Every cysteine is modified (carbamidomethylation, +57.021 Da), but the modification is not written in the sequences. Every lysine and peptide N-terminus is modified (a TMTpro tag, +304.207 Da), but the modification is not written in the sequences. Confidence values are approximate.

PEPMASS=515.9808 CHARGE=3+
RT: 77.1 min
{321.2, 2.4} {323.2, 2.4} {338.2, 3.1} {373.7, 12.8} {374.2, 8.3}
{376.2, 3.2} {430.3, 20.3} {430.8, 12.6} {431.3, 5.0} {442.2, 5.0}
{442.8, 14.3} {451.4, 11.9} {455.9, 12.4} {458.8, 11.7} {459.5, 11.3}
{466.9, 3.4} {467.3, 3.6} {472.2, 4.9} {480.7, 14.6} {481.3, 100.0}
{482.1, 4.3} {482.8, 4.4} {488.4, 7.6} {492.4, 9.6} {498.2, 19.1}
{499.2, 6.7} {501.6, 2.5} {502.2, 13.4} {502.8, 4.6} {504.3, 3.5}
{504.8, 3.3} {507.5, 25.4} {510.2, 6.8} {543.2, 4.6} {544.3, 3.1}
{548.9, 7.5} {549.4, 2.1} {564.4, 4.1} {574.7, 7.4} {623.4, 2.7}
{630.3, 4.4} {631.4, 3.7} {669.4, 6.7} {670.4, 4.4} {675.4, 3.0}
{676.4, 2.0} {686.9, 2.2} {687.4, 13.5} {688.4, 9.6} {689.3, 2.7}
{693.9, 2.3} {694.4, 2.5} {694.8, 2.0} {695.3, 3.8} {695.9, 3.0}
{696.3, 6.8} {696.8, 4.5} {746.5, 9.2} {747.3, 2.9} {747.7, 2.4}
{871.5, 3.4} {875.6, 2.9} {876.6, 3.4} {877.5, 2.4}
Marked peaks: {"y6": 630.3, "y7": 687.4, "y9": 871.5, "b4": 675.4, "b5": 746.5, "b6++": 430.3, "b7++": 458.8, "b8++": 502.2, "b5 isotope": 747.3}
Putative IDs:
  SVLAALGSPTAVR (probable, 90%)
PTMs: only the fixed ones
Error: -0.3 ppm
Bond coverage: 5 of 12
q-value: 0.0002
Organism: Streptomyces formicae
Order taken from the database: S1-A4, P9-R13

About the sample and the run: This one is from Streptomyces formicae. Sample conditions: material: whole-cell biomass; medium: SFM agar; time: 5 days growth. Digestion enzyme: trypsin. Spectra were recorded on Orbitrap Eclipse using CID fragmentation. MS2 resolution: low (0.5 m/z tolerance).